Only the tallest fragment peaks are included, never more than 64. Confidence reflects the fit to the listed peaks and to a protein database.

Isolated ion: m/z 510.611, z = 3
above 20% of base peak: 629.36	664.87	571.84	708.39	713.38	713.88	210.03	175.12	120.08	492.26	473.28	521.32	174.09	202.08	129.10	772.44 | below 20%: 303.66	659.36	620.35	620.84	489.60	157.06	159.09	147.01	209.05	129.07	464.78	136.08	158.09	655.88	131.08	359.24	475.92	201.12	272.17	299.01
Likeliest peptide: NSADTLRLWNLAR
Reliability: very high
Mods: none
Formula: C66H108N22O20
Calculated monoisotopic mass: 1528.8110 Da
Matched intensity: 65%
Backbone bonds with an ion: 11 of 12
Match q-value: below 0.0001
Residues the ladder does not order: L11-A12
Annotation: 175.12 y1 | 359.24 y3 | 473.28 y4 | 659.36 y5 | 772.44 y6 | 464.78 y7++ | 521.32 y8++ | 571.84 y9++ | 629.36 y10++ | 664.87 y11++ | 708.39 y12++ | 202.08 b2 | 158.09 y1-NH3 | 620.35 y10-H2O++ | 620.84 y10-NH3++ | 174.09 a2 | 159.09 W immonium

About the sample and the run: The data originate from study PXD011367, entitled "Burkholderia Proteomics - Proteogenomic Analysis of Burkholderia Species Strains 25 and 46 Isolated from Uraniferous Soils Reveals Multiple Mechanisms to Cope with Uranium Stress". In terms of species, the sample is from Burkholderia sp. H5.7(2011). Conditions of this sample: strain: SRS-46; genome: SAMN08567954; material: cells; treatment: uranyl nitrate; dose: 1000 µM uranium; time: 1 day; medium: 4 M medium with 0.04% yeast extract. The protease used was trypsin. The instrument was Q Exactive.